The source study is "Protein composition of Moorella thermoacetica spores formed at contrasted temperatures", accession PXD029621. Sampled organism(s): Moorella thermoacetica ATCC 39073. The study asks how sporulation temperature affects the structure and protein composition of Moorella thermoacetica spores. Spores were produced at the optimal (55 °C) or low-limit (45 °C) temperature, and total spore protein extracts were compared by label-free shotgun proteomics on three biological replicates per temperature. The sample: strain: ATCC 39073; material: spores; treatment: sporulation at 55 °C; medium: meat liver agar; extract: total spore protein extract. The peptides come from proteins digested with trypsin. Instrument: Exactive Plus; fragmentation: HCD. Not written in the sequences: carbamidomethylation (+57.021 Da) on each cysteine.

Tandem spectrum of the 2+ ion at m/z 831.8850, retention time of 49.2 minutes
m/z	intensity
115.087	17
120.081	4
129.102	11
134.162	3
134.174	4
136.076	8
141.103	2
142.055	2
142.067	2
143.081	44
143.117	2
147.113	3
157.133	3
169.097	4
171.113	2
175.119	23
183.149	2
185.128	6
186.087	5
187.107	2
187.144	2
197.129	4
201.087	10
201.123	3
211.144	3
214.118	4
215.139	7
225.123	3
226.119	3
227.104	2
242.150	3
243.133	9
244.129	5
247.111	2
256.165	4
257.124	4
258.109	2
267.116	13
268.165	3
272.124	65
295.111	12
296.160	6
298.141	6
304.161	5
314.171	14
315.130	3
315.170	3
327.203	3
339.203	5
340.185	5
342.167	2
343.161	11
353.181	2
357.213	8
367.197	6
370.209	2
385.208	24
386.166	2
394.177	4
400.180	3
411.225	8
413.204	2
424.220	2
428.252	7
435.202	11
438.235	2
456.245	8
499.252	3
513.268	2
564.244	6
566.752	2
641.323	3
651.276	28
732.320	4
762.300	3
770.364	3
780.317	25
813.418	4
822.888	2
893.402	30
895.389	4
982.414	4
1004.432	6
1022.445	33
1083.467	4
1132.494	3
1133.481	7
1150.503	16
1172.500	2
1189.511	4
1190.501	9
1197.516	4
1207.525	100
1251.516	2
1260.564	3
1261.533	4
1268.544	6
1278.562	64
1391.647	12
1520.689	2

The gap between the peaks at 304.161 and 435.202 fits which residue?
A residue mass of 131.040, that of methionine (M), matches the observed gap of 131.041.

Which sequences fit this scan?
AAELAGQELESEMER [high, 99%]

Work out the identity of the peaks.
a2+ (115.09), b2+ (143.08), LA-CO internal (157.13), y1+ (175.12), LA internal (185.13), GQ internal (186.09), AE internal (201.09), EL-CO internal (215.14), EL-H2O internal (225.12), LAG internal (242.15), EL internal (243.13), a3+ (244.13), AGQ internal (257.12), QE internal (258.11), b3+ (272.12), AEL-H2O internal (296.16), y2+ (304.16), AEL internal (314.17), GQE internal (315.13), a4+ (357.21), b4-H2O+ (367.20), LAGQ internal (370.21), b4+ (385.21), AGQE internal (386.17), a5+ (428.25), y3+ (435.20), b5-H2O+ (438.24), b5+ (456.25), b6+ (513.27), y4+ (564.24), y9-H2O++ (566.75), b7+ (641.32), y5+ (651.28), b8+ (770.36), y6+ (780.32), y7+ (893.40), y8-H2O+ (1004.43), y8+ (1022.45), y9-H2O+ (1132.49), y9-NH3+ (1133.48), y9+ (1150.50), y10-H2O+ (1189.51), y10-NH3+ (1190.50), y10+ (1207.53), y11-NH3+ (1261.53), y11+ (1278.56), y12+ (1391.65), y13+ (1520.69)

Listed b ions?
b2, b3, b4, b5, b6, b7 and b8.

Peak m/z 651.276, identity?
Identity of m/z 651.276: y5+ - the last 5 residues (SEMER), charge 1+.

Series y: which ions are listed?
y1, y2, y3, y4, y5, y6, y7, y8, y9, y10, y11, y12 and y13.